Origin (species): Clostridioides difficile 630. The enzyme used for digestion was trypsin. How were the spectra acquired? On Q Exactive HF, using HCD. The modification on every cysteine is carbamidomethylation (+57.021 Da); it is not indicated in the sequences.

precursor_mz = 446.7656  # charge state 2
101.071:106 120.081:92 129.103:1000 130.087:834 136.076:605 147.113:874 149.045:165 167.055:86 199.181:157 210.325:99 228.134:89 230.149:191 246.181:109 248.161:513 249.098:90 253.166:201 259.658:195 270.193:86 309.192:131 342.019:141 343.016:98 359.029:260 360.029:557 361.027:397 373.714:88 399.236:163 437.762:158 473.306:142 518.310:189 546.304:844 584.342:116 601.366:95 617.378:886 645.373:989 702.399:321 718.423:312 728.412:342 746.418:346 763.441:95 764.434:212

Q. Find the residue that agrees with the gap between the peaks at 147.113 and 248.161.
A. The interval measures 101.048 and matches threonine (T), residue mass 101.048.

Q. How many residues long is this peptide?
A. The peptide has 7 residues.

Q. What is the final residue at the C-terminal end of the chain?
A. K (lysine).

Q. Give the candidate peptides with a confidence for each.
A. IREFVTK
Estimated probability: 99%

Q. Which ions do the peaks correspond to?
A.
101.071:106 [unassigned] 120.081:92 [Imm-F] 129.103:1000 [y1-H2O] 130.087:834 [y1-NH3] 136.076:605 [unassigned] 147.113:874 [y1] 149.045:165 [unassigned] 167.055:86 [unassigned] 199.181:157 [unassigned] 210.325:99 [unassigned] 228.134:89 [unassigned] 230.149:191 [y2-H2O] 246.181:109 [unassigned] 248.161:513 [y2] 249.098:90 [unassigned] 253.166:201 [b2-NH3] 259.658:195 [unassigned] 270.193:86 [b2] 309.192:131 [unassigned] 342.019:141 [unassigned] 343.016:98 [unassigned] 359.029:260 [unassigned] 360.029:557 [unassigned] 361.027:397 [unassigned] 373.714:88 [b6^2] 399.236:163 [b3] 437.762:158 [precursor-H2O^2] 473.306:142 [unassigned] 518.310:189 [a4] 546.304:844 [b4] 584.342:116 [unassigned] 601.366:95 [unassigned] 617.378:886 [a5] 645.373:989 [b5] 702.399:321 [unassigned] 718.423:312 [a6] 728.412:342 [b6-H2O] 746.418:346 [b6] 763.441:95 [unassigned] 764.434:212 [unassigned]

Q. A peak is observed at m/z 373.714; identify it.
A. Identity of m/z 373.714: b6^2 - the first 6 residues (IREFVT), charge 2+.

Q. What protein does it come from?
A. 2-hydroxyacyl-CoA dehydratase (CD630_17490, Q186V7), residues 345 to 351.